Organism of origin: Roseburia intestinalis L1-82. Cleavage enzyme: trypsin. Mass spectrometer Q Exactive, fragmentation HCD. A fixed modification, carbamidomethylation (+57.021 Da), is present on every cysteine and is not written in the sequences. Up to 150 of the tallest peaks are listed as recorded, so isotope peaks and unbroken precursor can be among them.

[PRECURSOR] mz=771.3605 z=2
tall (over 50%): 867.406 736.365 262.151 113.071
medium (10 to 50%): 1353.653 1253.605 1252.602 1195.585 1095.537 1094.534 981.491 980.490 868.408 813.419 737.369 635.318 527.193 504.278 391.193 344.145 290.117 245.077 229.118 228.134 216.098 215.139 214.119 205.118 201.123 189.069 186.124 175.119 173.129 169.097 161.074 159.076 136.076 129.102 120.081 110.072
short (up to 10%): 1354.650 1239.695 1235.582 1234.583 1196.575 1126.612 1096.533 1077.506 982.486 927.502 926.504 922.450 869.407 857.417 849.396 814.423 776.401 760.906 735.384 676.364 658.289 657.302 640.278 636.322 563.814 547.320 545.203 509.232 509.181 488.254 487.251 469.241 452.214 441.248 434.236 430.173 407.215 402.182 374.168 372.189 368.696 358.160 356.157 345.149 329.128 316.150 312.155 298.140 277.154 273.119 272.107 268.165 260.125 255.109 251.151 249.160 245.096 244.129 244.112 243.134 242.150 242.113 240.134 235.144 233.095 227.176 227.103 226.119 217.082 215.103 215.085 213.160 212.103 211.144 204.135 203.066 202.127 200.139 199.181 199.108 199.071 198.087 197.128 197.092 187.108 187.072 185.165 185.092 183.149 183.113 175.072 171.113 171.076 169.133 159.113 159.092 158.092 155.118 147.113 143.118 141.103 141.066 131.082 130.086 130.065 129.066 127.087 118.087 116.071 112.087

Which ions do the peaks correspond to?
| m/z | ion |
|---|---|
| 175.12 | y1 |
| 262.15 | y2 |
| 391.19 | y3 |
| 504.28 | y4 |
| 635.32 | y5 |
| 736.37 | y6 |
| 867.41 | y7 |
| 980.49 | y8 |
| 1094.53 | y9 |
| 1195.59 | y10 |
| 1252.60 | y11 |
| 1353.65 | y12 |
| 189.07 | b2 |
| 290.12 | b3 |
| 158.09 | y1-NH3 |
| 374.17 | y3-NH3 |
| 487.25 | y4-NH3 |
| 849.40 | y7-H2O |
| 1077.51 | y9-NH3 |
| 1234.58 | y11-H2O |
| 272.11 | b3-H2O |
| 329.13 | b4-H2O |
| 430.17 | b5-H2O |
| 545.20 | b6-NH3 |
| 657.30 | b7-H2O |
| 658.29 | b7-NH3 |
| 161.07 | a2 |
| 131.08 | internal-TG-CO |
| 141.07 | internal-TG-H2O |
| 159.08 | internal-TG |
| 198.09 | internal-TN-H2O |
| 199.07 | internal-ES-H2O |
| 200.14 | internal-NL-CO |
| 215.09 | internal-MT-H2O |
| 215.14 | internal-LE-CO |
| 216.10 | internal-TN |
| 217.08 | internal-ES |
| 228.13 | internal-NL |
| 233.10 | internal-MT |
| 242.11 | internal-TGT-H2O |
| 243.13 | internal-LE |
| 255.11 | internal-GTN-H2O |
| 260.13 | internal-TGT |
| 273.12 | internal-GTN |
| 112.09 | immonium R-NH3 |
| 488.25 | y4-NH3 isotope |
| 636.32 | y5 isotope |
| 737.37 | y6 isotope |
| 868.41 | y7 isotope |
| 869.41 | y7 2nd isotope |
| 981.49 | y8 isotope |
| 1095.54 | y9 isotope |
| 1096.53 | y9 2nd isotope |
| 1235.58 | y11-H2O isotope |
| 1253.61 | y11 isotope |
| 1354.65 | y12 isotope |

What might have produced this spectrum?
GMTGTNLMTMLESR (high, 99%)